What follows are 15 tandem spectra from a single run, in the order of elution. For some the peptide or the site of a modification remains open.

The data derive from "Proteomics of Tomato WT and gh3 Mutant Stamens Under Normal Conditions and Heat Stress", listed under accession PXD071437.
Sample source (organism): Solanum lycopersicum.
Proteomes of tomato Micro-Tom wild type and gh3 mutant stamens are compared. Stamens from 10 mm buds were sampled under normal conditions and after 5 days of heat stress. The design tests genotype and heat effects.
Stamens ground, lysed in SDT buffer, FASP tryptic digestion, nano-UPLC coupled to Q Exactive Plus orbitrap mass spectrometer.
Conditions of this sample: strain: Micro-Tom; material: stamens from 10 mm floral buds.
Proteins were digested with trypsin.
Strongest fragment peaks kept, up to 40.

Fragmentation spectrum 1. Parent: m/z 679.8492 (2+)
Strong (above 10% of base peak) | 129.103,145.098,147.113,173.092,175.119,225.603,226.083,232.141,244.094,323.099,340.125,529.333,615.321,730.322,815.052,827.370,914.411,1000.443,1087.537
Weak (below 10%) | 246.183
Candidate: TAVSNDQNPSVVK
Estimated probability: 90%
Molecular formula: C56H95N17O22
Precursor mass error: +0.1 ppm
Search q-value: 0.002
Ion assignments: y1 = 147.113 | y2 = 246.183 | y5 = 529.333 | y10 = 1087.537 | b2 = 173.092 | y1-H2O = 129.103 | a2 = 145.098

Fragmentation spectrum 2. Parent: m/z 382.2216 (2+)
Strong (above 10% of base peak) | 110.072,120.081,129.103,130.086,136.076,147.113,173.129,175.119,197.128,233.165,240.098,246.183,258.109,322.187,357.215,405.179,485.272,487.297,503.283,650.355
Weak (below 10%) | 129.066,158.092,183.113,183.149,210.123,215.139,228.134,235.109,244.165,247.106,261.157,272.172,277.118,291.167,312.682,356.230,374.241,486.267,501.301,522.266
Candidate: LFLDAGK
Estimated probability: 45%
Ion assignments: y1 = 147.113 | y5 = 503.283 | y6 = 650.355 | b2 = 261.157 | b3 = 374.241 | y1-H2O = 129.103 | y1-NH3 = 130.086 | y5-H2O = 485.272 | b3-H2O = 356.230 | a2 = 233.165 | internal AG = 129.066 | immonium F = 120.081

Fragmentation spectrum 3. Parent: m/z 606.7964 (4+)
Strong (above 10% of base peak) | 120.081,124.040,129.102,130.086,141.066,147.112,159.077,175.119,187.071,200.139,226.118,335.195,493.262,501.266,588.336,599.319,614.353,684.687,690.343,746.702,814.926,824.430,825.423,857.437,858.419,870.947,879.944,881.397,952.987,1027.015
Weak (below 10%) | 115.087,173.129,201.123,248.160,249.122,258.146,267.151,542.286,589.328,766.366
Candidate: no reliable match

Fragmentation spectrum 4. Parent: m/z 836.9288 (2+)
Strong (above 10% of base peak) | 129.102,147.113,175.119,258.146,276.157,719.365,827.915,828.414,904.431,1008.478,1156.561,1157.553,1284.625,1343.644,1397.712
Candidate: NSEELRGGAIEQLEK
Estimated probability: 90%
Molecular formula: C69H117N21O27
Precursor mass error: +0.2 ppm
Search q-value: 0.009
Ion assignments: y1 = 147.113 | y2 = 276.157 | b11 = 1156.561 | b12 = 1284.625 | b13 = 1397.712 | y1-H2O = 129.102 | y2-H2O = 258.146 | prec-NH3²⁺ = 828.414

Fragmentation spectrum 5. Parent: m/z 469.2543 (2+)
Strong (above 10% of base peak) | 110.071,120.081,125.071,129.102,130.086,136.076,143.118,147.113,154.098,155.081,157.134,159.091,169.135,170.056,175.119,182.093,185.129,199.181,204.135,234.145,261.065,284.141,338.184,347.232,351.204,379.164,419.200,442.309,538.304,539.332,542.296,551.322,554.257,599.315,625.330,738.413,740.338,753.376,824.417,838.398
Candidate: LASDGFLSK
Estimated probability: 95%
Molecular formula: C42H68N10O14
Precursor mass error: +2.6 ppm
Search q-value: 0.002
Ion assignments: y1 = 147.113 | y2 = 234.145 | y3 = 347.232 | y5 = 551.322 | y7 = 753.376 | y8 = 824.417 | b2 = 185.129 | y1-H2O = 129.102 | y1-NH3 = 130.086 | a2 = 157.134 | immonium F = 120.081

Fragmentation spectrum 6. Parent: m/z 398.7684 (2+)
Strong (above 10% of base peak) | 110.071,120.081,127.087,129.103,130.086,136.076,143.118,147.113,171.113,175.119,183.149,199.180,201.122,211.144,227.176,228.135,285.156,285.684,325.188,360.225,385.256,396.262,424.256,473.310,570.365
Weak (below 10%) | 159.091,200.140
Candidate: ILPIGGVK
Estimated probability: 85%
Molecular formula: C38H69N9O9
Precursor mass error: +0.5 ppm
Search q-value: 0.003
Ion assignments: y1 = 147.113 | y4 = 360.225 | y5 = 473.310 | y6 = 570.365 | y6²⁺ = 285.684 | b2 = 227.176 | y1-H2O = 129.103 | y1-NH3 = 130.086 | a2 = 199.180 | internal IG-CO = 143.118 | internal IG = 171.113 | internal LP-CO = 183.149 | internal LP = 211.144 | internal IGG = 228.135 | internal PIGG = 325.188 | internal PIGGV = 424.256

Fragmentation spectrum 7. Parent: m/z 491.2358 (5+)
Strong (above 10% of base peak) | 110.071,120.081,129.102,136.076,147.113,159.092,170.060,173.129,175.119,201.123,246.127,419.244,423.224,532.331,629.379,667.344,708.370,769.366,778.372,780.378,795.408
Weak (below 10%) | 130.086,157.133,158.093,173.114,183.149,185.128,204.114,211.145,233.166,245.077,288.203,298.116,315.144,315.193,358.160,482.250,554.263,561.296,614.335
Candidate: no confident match

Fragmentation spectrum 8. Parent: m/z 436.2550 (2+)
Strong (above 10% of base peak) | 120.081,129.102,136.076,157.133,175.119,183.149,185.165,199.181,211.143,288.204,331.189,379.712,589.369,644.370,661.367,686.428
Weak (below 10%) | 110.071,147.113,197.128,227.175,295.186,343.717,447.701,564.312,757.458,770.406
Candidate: LPPFEIR
Estimated probability: 90%
Molecular formula: C42H66N10O10
Precursor mass error: -1.0 ppm
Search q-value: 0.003
Ion assignments: y1 = 175.119 | y2 = 288.204 | y4 = 564.312 | y5 = 661.367 | y5²⁺ = 331.189 | y6²⁺ = 379.712 | b2 = 211.143 | a2 = 183.149 | immonium F = 120.081

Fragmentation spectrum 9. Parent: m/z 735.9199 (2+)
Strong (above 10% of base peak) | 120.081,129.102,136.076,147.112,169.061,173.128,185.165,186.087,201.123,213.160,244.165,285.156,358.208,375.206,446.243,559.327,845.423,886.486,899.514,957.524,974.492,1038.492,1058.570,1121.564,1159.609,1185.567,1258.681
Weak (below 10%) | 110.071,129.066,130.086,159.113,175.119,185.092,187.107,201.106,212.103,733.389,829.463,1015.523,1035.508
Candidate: no reliable match

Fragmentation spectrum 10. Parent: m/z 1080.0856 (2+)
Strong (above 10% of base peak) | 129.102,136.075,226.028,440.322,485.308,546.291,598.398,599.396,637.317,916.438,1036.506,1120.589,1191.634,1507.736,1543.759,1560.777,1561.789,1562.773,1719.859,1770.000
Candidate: unknown

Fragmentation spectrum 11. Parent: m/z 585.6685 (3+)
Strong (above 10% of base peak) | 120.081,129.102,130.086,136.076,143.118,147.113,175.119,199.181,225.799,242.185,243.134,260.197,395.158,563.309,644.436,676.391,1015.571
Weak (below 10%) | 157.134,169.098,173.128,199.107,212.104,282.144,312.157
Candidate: KKWGTTNQNPINIIK
Estimated probability: 60%
Ion assignments: y1 = 147.113 | y2 = 260.197 | b2²⁺ = 129.102 | y1-NH3 = 130.086 | y2-H2O = 242.185

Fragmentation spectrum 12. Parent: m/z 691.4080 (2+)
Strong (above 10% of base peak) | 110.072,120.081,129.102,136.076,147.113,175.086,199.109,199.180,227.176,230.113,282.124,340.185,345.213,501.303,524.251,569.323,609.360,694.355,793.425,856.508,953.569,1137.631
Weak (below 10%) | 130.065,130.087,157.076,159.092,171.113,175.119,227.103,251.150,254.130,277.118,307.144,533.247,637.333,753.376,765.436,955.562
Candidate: no peptide assigned

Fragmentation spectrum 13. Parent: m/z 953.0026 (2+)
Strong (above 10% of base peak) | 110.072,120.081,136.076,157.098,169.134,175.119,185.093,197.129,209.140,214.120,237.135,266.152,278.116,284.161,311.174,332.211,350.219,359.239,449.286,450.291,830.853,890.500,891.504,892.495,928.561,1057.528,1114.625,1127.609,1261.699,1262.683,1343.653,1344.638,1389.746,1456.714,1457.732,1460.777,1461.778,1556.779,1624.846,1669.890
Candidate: none found

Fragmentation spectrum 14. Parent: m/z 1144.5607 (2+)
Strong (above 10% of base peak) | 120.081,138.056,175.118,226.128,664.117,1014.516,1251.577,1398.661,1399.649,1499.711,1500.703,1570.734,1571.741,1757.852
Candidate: LFPSSSVATFSEDILFEQDR
Estimated probability: 90%
Molecular formula: C103H154N24O35
Precursor mass error: +2.6 ppm
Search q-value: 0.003
Ion assignments: y1 = 175.118 | y10 = 1251.577 | y11 = 1398.661 | y12 = 1499.711 | y13 = 1570.734 | immonium F = 120.081 | y12 M+1 = 1500.703

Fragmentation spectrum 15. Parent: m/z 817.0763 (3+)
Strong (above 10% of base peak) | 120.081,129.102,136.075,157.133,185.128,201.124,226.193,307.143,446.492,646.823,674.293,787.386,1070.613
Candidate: AINPGLIYDLDINSYIGYFC[Carbamidomethyl]K
Estimated probability: 60%
Ion assignments: y2 = 307.143 | y5 = 674.293 | y6 = 787.386 | b2 = 185.128 | y1-H2O = 129.102 | a2 = 157.133 | immonium F = 120.081 | immonium Y = 136.075